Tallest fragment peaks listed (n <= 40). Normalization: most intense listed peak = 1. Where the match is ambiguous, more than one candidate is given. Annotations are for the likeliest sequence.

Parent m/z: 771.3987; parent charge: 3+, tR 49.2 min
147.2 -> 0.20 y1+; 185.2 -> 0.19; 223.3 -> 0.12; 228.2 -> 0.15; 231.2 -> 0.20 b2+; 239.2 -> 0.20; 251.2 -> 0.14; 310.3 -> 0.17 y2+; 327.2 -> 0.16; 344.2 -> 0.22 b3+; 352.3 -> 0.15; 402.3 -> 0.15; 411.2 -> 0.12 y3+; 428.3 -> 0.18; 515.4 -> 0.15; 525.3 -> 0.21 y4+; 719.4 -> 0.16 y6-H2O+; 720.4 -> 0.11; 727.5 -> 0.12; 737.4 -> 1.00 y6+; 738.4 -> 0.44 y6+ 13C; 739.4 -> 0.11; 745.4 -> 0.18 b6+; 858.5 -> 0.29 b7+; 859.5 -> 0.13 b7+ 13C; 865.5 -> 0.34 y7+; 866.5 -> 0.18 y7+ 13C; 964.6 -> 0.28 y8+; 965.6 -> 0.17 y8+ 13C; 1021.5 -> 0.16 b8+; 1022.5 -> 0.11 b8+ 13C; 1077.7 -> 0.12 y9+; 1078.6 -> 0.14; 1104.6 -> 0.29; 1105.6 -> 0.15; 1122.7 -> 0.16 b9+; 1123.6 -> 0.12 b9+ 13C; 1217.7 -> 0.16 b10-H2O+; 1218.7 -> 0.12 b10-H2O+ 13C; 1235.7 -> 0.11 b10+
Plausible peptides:
* DDIYTHLYTLIVKPDNTYK (0.99)
Modifications: none; Mass error: +0.3 ppm; Share of listed intensity explained: 68%; Bonds covered: 14 of 18; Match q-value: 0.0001; Protein's organism: Apis mellifera; Residues whose order the peaks leave open: Y4-H6, P14-D15

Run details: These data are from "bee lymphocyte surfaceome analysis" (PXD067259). The analysed material came from Apis mellifera. Recorded for this sample: material: hemocytes; extract: cell-surface tryptic shaving peptides. The peptides come from proteins digested with trypsin. Fragmentation by HCD; spectra measured on Orbitrap Exploris 240. Fragment m/z values are accurate only to about 0.5.